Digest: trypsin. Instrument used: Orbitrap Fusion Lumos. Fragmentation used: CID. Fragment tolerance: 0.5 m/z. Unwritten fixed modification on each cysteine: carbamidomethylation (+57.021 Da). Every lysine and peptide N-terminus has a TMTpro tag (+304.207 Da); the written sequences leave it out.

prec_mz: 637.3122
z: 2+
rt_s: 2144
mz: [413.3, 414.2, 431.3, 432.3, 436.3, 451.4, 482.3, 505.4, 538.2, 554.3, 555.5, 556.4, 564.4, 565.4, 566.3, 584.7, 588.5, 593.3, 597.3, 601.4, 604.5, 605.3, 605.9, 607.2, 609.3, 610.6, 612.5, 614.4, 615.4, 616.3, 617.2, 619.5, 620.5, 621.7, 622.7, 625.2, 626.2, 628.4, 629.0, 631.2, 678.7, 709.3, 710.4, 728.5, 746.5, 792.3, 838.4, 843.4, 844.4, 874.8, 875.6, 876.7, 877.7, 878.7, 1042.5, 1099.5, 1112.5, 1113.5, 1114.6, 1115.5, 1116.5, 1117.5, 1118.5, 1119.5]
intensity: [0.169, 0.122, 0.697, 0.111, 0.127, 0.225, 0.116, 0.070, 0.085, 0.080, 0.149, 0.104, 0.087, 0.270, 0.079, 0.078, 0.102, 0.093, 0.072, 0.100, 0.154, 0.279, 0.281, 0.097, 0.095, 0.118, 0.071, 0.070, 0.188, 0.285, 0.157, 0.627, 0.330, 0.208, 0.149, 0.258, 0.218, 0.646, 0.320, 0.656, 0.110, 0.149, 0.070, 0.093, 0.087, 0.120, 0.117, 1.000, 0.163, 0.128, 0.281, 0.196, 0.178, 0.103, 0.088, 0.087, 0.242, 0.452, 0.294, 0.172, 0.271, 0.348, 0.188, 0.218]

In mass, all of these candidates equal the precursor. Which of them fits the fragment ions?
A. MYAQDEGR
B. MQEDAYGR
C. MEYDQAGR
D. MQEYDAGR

Result: C, MEYDQAGR.

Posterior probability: 99%
What each peak is:
ion	m/z
y4	431.3
y6	709.3
y7	838.4
b1	436.3
b2	565.4
b3	728.5
b4	843.4
b6	1042.5
b7	1099.5
precursor-18^2	628.4
y4+i	432.3
b2+i	566.3
b4+i	844.4